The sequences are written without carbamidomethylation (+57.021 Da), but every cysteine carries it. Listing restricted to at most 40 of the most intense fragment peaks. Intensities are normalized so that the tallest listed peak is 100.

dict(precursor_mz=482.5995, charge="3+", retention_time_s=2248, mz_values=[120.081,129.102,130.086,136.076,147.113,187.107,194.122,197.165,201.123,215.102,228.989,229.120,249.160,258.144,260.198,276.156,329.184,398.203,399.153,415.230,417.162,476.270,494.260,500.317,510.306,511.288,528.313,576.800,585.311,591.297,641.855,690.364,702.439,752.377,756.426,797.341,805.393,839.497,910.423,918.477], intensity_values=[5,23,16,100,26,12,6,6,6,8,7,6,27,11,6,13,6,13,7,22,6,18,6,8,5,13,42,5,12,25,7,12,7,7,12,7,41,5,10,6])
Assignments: [(147.113, "y1 +K"), (276.156, "y2 +E"), (476.270, "y4 +SI"), (591.297, "y5 +D"), (690.364, "y6 +V"), (805.393, "y7 +D"), (918.477, "y8 +L"), (415.230, "b4"), (528.313, "b5 +L"), (756.426, "b7 +LD"), (129.102, "y1-H2O"), (130.086, "y1-NH3"), (258.144, "y2-H2O"), (398.203, "b4-NH3"), (510.306, "b5-H2O"), (511.288, "b5-NH3"), (500.317, "a5"), (187.107, "int. DV-CO"), (201.123, "int. SI"), (215.102, "int. DV"), (229.120, "int. LD"), (329.184, "int. SQL"), (417.162, "int. DVDS")]
Match: KASQLLDVDSIEK (90%); else KAQSLLDVDSIEK (10%)
Mods: none
Calculated mass: 1444.7773 Da
Error: -0.5 ppm
Intensity explained: 60%
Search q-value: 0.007

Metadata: Recorded for this sample: organism: Metallosphaera javensis and Candidatus Micrarchaeota ARM-1; material: whole cells; treatment: co-culture with symbiont ARM-1. Cleaved with trypsin. Peptides were fragmented with HCD and the spectra were recorded on Orbitrap Exploris 480.